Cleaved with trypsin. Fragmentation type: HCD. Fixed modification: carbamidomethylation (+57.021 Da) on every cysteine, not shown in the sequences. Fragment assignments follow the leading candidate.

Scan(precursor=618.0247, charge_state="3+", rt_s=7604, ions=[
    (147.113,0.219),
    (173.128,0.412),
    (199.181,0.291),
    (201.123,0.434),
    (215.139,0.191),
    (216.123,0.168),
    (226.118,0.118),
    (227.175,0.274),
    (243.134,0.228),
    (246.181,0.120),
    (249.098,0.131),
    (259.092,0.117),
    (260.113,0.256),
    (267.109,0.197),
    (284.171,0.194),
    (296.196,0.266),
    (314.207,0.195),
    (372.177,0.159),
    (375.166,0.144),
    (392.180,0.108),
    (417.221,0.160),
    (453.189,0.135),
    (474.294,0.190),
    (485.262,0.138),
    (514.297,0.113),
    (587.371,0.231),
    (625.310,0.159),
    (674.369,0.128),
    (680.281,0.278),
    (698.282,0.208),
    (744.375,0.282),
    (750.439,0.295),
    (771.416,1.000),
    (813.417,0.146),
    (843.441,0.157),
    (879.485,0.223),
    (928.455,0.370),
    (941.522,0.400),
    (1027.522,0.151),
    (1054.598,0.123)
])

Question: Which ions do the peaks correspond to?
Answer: y1 = 147.11, a2 = 173.13, b2 = 201.12, y2 = 284.17, b3-H2O = 296.20, b3 = 314.21, internal LEE = 372.18, internal PYN = 375.17, internal ILEE = 485.26, internal PYNLH = 625.31, y5 = 674.37, y6 = 771.42, y8 = 941.52, y9 = 1054.60

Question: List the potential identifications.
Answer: VTIILEELGLPYNLHK (99%)
Probable co-eluting peptide: EHWSGTFEEYLDLVK (3+, m/z 618.30): y2 = 246.18, b2 = 267.11, b3 = 453.19, y4 = 474.29, y6 = 750.44, y7 = 879.49